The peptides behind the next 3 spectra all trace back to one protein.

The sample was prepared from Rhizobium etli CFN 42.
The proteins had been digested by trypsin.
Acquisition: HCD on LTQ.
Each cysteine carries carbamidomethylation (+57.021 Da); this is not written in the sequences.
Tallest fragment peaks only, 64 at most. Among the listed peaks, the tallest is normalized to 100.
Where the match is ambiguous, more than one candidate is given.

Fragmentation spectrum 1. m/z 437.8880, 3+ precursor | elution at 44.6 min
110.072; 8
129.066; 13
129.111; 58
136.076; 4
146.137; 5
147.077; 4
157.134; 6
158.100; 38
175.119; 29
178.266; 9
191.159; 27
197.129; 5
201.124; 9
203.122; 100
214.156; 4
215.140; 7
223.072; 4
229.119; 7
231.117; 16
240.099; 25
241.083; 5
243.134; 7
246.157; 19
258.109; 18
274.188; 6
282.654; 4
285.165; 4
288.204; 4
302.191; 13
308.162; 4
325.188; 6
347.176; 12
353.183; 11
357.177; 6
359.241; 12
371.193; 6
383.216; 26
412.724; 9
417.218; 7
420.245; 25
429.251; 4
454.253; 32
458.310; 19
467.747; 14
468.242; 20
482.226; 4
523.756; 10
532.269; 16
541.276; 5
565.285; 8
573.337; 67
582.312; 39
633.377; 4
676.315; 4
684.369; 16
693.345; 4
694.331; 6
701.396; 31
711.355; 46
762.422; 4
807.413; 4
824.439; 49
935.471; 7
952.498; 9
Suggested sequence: MVEQLEQAHAR [99%]
Peak assignments:
ion	m/z
imm H	110.072
y1	175.119
int. VE-CO	201.124
a2	203.122
int. LE-CO	215.140
int. VE	229.119
b2	231.117
int. EQ-H2O	240.099
int. LE	243.134
y2	246.157
int. EQ	258.109
y6-H2O++	347.176
int. EQL-H2O	353.183
int. VEQ	357.177
int. EQL	371.193
y3	383.216
y7++	412.724
y4	454.253
y8-H2O++	467.747
y8-NH3++	468.242
y9-H2O++	532.269
y9++	541.276
y5-NH3	565.285
y5	582.312
y6-H2O	693.345
y6-NH3	694.331
y6	711.355
y7-NH3	807.413
y7	824.439
y8-NH3	935.471
y8	952.498

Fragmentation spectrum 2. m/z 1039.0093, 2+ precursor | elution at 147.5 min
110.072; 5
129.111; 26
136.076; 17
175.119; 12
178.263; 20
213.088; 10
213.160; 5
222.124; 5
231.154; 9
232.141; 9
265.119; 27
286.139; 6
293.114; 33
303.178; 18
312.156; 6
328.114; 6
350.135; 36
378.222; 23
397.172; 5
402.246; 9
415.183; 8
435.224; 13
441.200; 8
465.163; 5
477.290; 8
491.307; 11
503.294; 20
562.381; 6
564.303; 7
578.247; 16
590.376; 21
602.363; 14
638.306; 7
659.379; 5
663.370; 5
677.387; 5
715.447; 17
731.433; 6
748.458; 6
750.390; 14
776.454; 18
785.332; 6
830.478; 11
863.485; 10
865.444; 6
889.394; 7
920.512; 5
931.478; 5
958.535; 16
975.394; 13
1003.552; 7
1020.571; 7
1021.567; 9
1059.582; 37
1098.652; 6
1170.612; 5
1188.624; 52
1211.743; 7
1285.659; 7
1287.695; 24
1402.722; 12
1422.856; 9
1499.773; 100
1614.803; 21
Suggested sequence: YEGLDPDVETQDIVTVAGR [99%]
Peak assignments:
ion	m/z
imm Y	136.076
y1	175.119
int. DP	213.088
int. IV	213.160
y2	232.141
a2	265.119
int. GLD	286.139
b2	293.114
y3	303.178
int. PDV	312.156
int. DPD	328.114
b3	350.135
y4	402.246
int. EGLD	415.183
int. LDPD	441.200
y5	503.294
b5	578.247
y6	602.363
y7	715.447
y14++	750.390
y8	830.478
b8	889.394
y9	958.535
y10	1059.582
y11-H2O	1170.612
y11	1188.624
y12	1287.695
y13	1402.722
y14	1499.773
y15	1614.803

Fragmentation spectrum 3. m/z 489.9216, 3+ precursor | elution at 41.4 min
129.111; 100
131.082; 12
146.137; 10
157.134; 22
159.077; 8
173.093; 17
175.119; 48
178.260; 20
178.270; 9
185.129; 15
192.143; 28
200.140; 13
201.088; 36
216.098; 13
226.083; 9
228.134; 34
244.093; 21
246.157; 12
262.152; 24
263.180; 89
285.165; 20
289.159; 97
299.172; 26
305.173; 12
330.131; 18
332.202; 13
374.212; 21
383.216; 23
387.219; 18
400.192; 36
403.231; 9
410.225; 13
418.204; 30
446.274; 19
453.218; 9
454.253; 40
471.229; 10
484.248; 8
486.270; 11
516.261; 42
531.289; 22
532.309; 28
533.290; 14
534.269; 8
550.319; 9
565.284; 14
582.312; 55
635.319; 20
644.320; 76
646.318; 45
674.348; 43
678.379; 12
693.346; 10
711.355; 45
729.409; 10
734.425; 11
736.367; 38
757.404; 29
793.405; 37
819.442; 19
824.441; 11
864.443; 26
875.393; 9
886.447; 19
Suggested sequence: RMVEQLEQAHAR [99%]
Peak assignments:
ion	m/z
y1	175.119
y2	246.157
y3	383.216
b3	387.219
y4	454.253
p-NH3+++	484.248
b4	516.261
b9-H2O++	534.269
y5-NH3	565.284
y5	582.312
b5	644.320
y6-H2O	693.346
y6	711.355
a6	729.409
b6	757.404
y7	824.441
b7	886.447

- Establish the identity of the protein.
  Lysine--tRNA ligase (lysS, Q2K424).

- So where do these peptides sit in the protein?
  YEGLDPDVETQDIVTVAGR (50-68), RMVEQLEQAHAR (431-442), MVEQLEQAHAR (432-442).

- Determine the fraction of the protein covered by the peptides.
  31 of 498 residues, which is 6%.